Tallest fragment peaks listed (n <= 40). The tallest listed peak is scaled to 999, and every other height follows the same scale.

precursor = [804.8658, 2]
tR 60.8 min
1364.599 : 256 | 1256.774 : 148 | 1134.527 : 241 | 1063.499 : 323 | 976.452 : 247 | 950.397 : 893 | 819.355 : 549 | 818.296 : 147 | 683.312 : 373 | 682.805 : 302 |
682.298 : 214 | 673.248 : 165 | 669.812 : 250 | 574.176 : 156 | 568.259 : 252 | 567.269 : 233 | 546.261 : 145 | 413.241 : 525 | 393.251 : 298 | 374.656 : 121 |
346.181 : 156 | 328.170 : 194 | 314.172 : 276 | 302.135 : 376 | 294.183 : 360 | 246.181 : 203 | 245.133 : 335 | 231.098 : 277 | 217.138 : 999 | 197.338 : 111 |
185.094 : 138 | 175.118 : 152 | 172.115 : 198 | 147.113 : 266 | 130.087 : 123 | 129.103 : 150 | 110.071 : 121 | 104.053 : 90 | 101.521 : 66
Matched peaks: 217.138 is a2 | 950.397 is y7 | 819.355 is y6 | 302.135 is TEA internal | 683.312 is y11++ iso1 | 245.133 is b2 | 682.805 is y11++ | 231.098 is TE internal | 314.172 is EAI internal | 147.113 is y1 | 1364.599 is y11 | 1134.527 is y9 | 567.269 is y4 | 682.298 is y5 | 246.181 is y2 | 328.170 is b3-H2O | 346.181 is b3 | 574.176 is HDC(+119.00)V internal | 129.103 is y1-H2O | 546.261 is b5 | 130.087 is y1-NH3 | 110.071 is immonium H | 104.053 is immonium M
Peptide: MLTEAIMHDC(+119.00)VVK
Estimated confidence: strong, 85%
Other possibilities: other, very weak, 15%
Theoretical neutral mass: 1607.7180 Da
Backbone bonds with an ion: 10 of 12
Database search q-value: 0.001
Order taken from the database: M1-L2, C10-V11

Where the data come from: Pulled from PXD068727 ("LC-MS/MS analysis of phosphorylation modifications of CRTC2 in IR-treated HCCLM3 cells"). Sampled organism(s): Homo sapiens. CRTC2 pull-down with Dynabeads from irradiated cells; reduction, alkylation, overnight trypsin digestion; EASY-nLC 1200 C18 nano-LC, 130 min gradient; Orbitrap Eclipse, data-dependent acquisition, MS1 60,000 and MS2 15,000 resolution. Proteins were proteolysed with trypsin. Mass spectrometer Orbitrap Eclipse, fragmentation HCD.